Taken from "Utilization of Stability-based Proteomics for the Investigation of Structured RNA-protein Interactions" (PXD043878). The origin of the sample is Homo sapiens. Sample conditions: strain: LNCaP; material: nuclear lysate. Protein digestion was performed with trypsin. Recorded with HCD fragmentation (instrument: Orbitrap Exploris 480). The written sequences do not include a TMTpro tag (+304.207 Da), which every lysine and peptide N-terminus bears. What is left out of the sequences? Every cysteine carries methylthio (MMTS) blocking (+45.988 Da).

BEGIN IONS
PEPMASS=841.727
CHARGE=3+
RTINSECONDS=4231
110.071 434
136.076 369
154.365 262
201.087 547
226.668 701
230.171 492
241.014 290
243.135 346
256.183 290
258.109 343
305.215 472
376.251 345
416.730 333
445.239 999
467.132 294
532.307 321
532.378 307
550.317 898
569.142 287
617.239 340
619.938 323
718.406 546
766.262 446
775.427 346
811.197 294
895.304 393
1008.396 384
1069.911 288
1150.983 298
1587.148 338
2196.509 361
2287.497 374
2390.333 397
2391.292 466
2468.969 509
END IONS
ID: ASSPAGGGAEALELLEHCGVCR
Assignment confidence: 0.90
Alternatives: none
Mods: only the fixed ones
Molecular formula: C97[13C]7H172N28[15N]2O34S4
Calculated monoisotopic mass: 2522.1711 Da
Share of listed intensity explained: 34%
Cleavages seen: 7 of 21
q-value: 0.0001
Taxon: Homo sapiens
Neutral mass: 2522.159 Da
Termini: one end was not made by the enzyme
Residues whose order the peaks leave open: P4-A5, G7-L14, H17-R22
Peak assignments: 766.26 (y6) | 895.30 (y7) | 1008.40 (y8) | 376.25 (b1) | 550.32 (b3) | 718.41 (b5) | 775.43 (b6) | 532.31 (b3-H2O) | 258.11 (internal GAE) | 110.07 (H immonium) | 305.22 (cleaved tag)